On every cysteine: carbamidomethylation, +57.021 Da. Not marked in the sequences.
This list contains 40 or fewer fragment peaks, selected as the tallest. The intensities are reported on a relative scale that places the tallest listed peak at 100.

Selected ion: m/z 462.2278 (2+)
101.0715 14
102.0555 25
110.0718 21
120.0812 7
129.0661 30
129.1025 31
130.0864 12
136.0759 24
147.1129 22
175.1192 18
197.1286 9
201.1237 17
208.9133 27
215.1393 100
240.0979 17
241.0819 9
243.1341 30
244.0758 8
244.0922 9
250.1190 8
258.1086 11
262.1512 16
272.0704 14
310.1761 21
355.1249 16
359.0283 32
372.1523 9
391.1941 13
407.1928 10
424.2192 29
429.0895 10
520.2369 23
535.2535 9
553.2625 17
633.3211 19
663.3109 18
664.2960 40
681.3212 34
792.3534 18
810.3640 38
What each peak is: [(147.1129, "y1 +K"), (310.1761, "y2 +Y"), (424.2192, "y3 +N"), (553.2625, "y4 +E"), (681.3212, "y5 +Q"), (810.3640, "y6 +E"), (243.1341, "b2 +LE"), (129.1025, "y1-H2O"), (130.0864, "y1-NH3"), (407.1928, "y3-NH3"), (535.2535, "y4-H2O"), (663.3109, "y5-H2O"), (664.2960, "y5-NH3"), (792.3534, "y6-H2O"), (215.1393, "a2"), (240.0979, "int. EQ-H2O"), (244.0922, "int. EN"), (258.1086, "int. EQ"), (372.1523, "int. QEN"), (101.0715, "imm Q"), (102.0555, "imm E"), (136.0759, "imm Y")]
Ranking:
  LEQENYK	0.99
Calculated mass: 922.4396 Da
Precursor mass error: +1.6 ppm
Share of listed intensity explained: 64%
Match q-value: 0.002
Measured neutral mass: 922.441 Da

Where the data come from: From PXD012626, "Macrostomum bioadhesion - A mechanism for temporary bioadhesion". This sample is of Macrostomum lignano origin. Experimental condition: strain: DV1; material: tail tissue; extract: deglycosylated. Enzymatic digestion was performed using trypsin. Recorded with HCD fragmentation (instrument: Q Exactive).